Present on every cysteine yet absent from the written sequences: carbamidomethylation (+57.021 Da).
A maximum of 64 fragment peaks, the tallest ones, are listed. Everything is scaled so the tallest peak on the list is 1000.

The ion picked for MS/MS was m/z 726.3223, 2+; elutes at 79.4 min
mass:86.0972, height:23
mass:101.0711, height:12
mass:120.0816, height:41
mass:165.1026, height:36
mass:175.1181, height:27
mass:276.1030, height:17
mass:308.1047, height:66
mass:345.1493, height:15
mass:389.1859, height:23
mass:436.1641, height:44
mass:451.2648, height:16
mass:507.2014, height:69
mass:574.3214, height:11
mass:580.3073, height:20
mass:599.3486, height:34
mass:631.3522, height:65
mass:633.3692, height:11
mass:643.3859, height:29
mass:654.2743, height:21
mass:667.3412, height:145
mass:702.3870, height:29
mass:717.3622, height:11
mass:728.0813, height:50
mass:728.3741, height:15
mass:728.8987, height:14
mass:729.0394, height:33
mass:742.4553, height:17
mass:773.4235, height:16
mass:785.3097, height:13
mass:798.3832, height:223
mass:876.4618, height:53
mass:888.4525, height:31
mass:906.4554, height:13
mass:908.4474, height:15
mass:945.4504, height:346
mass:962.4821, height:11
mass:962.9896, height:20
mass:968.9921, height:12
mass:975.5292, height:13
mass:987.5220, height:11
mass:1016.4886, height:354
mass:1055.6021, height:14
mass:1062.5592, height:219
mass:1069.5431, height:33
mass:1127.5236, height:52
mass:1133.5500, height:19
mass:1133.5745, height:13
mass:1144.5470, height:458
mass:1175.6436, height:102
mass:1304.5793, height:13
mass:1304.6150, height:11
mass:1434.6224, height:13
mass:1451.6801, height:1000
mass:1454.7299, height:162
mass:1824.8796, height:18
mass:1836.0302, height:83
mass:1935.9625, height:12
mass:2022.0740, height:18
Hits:
- FCQAFMSELYR (0.99)
Monoisotopic mass: 1450.6373 Da
Error: -5.0 ppm
Bonds covered: 9 of 10
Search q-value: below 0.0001
Residues whose order the peaks leave open: L9-Y10
Peaks accounted for: 1144.55 (y9), 1016.49 (y8), 945.45 (y7), 798.38 (y6), 667.34 (y5), 507.20 (b4), 308.10 (b2), 1127.52 (y9-17), 436.16 (b3), 120.08 (F immonium), 175.12 (y1), 86.10 (L/I immonium), 654.27 (b5), 580.31 (y4), 451.26 (y3), 1304.58 (y10), 785.31 (b6), 101.07 (Q immonium)
Further peaks fit a co-eluting peptide: M(+15.99)QISVNEFLTPR/2 at m/z 725.87, with 276.10 (b2), 389.19 (b3), 633.37 (y5), 876.46 (y7), 975.53 (y8), 1062.56 (y9), 1175.64 (y10)

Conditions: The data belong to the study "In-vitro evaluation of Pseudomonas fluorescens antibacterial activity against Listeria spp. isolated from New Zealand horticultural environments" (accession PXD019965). Species sampled: Pseudomonas fluorescens. The sample: material: cells; medium: BHI broth; time: 24 h growth; extract: whole-cell lysate, tryptic digest. Enzyme: trypsin. Instrument for these spectra: TripleTOF 6600.